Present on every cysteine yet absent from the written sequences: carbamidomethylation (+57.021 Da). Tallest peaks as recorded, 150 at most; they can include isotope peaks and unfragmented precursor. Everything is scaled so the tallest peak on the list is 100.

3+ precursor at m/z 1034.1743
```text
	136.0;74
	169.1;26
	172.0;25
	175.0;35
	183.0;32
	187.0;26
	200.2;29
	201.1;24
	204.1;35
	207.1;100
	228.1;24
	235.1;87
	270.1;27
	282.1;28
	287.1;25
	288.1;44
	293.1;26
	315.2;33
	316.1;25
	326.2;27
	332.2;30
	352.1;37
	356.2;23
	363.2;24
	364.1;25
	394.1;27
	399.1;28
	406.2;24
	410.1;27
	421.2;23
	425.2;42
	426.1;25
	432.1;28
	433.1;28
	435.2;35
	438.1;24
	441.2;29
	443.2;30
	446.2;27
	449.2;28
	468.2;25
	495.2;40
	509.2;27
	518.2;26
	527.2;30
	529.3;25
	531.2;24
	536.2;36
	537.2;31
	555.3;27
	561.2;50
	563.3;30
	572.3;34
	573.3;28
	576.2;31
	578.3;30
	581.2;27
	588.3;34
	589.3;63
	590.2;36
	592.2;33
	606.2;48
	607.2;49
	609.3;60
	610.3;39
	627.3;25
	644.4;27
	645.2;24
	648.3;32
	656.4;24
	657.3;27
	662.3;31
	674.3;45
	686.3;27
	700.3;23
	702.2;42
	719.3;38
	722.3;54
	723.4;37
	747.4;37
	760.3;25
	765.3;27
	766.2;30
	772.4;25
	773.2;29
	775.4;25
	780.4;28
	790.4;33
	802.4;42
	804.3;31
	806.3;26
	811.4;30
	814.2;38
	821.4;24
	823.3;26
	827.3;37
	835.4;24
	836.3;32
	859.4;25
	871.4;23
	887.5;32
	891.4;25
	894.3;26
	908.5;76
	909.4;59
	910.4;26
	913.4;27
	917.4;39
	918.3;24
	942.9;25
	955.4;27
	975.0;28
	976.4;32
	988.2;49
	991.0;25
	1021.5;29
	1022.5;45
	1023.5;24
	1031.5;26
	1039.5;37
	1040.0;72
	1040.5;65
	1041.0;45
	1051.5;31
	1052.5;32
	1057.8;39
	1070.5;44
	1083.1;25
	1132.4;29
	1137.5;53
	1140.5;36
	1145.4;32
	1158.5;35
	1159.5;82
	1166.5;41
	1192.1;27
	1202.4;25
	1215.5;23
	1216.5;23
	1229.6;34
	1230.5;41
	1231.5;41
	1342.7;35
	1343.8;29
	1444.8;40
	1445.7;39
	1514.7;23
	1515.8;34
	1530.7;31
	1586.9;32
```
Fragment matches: 207.1: a2 | 235.1: b2 | 908.5: y8 | 136.0: Y immonium | 1040.5: b21^2+ | 609.3: y5 | 722.3: y6 | 606.2: b6 | 495.2: y4 | 917.4: b9-18 | 719.3: b7 | 1140.5: b23^2+ | 1158.5: y10 | 1342.7: y12 | 435.2: b4 | 204.1: y2 | 1229.6: y11 | 332.2: y3 | 563.3: y16^3+ | 1343.8: y12 isotope | 1021.5: y9 | 913.4: y27^3+ | 1192.1: y23^2+ | 806.3: b8 | 1031.5: b21-18^2+ | 891.4: y8-17 | 364.1: b3 | 821.4: y7 | 1514.7: y14
Candidate peptides:
#1 AYEAGNISEAFGM(ox)GTAATIAHISVINYQGK	99%
Mods: oxidation on M13 | Calculated monoisotopic mass: 3099.4972 Da | Precursor mass error: +1.3 ppm | Intensity explained: 24% | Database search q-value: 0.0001 | Stretches of unproven order: A1-Y2, G5-N6, E9-G14, T15-A16, A17-T18, G29-K30

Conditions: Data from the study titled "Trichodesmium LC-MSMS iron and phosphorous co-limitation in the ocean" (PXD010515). Organism: Trichodesmium erythraeum IMS101. Recorded for this sample: strain: IMS101. Proteins were digested with trypsin. Instrument: Orbitrap Fusion. Fragment masses are of low resolution, good to about 0.5 m/z.